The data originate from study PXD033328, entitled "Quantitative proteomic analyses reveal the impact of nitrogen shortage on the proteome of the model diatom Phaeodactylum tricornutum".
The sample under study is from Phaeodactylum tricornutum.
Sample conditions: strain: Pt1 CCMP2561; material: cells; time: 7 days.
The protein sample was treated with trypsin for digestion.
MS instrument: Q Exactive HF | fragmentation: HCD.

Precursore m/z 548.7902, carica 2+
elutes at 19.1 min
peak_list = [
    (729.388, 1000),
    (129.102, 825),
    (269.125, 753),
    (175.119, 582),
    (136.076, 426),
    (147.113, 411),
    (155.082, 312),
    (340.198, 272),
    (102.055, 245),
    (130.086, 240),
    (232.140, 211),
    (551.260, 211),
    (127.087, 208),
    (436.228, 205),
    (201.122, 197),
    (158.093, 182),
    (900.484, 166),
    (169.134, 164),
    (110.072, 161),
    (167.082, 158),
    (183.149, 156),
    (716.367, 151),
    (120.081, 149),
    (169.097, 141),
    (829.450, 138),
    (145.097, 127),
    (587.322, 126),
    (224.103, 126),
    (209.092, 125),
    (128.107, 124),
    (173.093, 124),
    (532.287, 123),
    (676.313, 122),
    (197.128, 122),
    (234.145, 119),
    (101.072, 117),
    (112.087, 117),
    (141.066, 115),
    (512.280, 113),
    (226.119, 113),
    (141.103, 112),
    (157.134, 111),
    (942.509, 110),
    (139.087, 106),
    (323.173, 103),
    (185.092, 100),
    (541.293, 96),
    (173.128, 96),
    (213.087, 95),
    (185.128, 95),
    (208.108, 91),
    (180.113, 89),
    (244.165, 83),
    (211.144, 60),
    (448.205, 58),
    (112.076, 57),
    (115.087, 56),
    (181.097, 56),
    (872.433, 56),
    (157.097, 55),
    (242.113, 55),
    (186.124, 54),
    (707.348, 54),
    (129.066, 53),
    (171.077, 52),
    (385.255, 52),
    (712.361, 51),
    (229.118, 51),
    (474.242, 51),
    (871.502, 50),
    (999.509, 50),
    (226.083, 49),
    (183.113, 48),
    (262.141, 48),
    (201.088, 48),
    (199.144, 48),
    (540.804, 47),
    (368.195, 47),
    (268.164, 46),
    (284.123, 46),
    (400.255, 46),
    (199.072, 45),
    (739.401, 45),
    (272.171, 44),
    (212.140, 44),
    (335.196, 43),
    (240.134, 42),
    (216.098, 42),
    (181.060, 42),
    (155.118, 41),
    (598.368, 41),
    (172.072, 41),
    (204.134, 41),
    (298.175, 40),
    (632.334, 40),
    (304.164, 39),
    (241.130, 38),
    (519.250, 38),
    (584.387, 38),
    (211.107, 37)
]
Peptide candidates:
* PGNVPLSAEGR, probability 0.99
Modified residues: none | Monoisotopic mass: 1095.5673 Da | Precursor mass error: -1.3 ppm | Matched intensity: 33% | Bonds covered: 8 of 10 | Protein match: Probable methylthioribulose-1-phosphate dehydratase (PHATRDRAFT_31147, B7GDY8) | Organism: Phaeodactylum tricornutum | Precursor neutral mass: 1095.566 Da | Residues the ladder does not order: S7-E9
Fragment matches: E immonium at 102.055 | R-NH3 immonium at 112.087 | a2 at 127.087 | b2 at 155.082 | y1-NH3 at 158.093 | y1 at 175.119 | y2 at 232.140 | a3 at 241.130 | b3 at 269.125 | internal-PLS at 298.175 | a4 at 340.198 | b4 at 368.195 | y5 at 519.250 | y6 at 632.334 | y7-NH3 at 712.361 | y7 at 729.388 | y9 at 942.509 | y10 at 999.509